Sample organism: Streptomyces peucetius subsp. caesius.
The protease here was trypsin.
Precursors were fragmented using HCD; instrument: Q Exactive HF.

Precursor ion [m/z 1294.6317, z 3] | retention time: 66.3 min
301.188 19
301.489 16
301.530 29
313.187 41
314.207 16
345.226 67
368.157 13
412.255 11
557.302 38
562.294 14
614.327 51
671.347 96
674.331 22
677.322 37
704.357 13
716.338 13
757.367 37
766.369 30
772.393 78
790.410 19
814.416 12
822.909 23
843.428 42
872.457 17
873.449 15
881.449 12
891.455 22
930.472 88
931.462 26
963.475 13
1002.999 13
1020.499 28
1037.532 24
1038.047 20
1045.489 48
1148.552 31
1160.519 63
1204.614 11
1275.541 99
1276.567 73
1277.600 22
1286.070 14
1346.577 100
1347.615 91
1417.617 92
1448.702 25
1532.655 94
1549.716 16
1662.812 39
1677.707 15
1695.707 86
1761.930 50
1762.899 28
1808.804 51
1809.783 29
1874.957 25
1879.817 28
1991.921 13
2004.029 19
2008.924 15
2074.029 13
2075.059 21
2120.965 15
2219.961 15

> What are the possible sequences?
LYREDLTEQQATTLVIQALYDAADDDSATGGPDVAR (99%)

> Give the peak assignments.
313.187 is int IQA, 314.207 is int TLV, 345.226 is y3, 412.255 is int VIQA, 557.302 is y5, 562.294 is b4, 614.327 is y6, 671.347 is y7, 674.331 is b11^2+, 677.322 is b5, 716.338 is b12-17^2+, 766.369 is b13-18^2+, 772.393 is y8, 790.410 is b6, 822.909 is b14-18^2+, 843.428 is y9, 872.457 is b15-18^2+, 873.449 is b7-18, 881.449 is b15^2+, 891.455 is b7, 930.472 is y10, 1020.499 is b8, 1037.532 is b18^2+, 1045.489 is y11, 1148.552 is b9, 1160.519 is y12, 1275.541 is y13, 1346.577 is y14, 1417.617 is y15, 1448.702 is b12, 1532.655 is y16, 1662.812 is b14, 1677.707 is y17-18, 1695.707 is y17, 1761.930 is b15, 1808.804 is y18, 1874.957 is b16, 1879.817 is y19, 2120.965 is y21

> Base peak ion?
m/z 1346.577 = y14; the last 14 residues (ADDDSATGGPDVAR), charge 1+.

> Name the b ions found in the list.
b4, b5, b6, b7, b8, b9, b11, b12, b14, b15, b16 and b18.

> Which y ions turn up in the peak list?
y3, y5, y6, y7, y8, y9, y10, y11, y12, y13, y14, y15, y16, y17, y18, y19 and y21.

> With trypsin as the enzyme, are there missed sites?
The enzyme failed to cut after R3, giving a count of 1.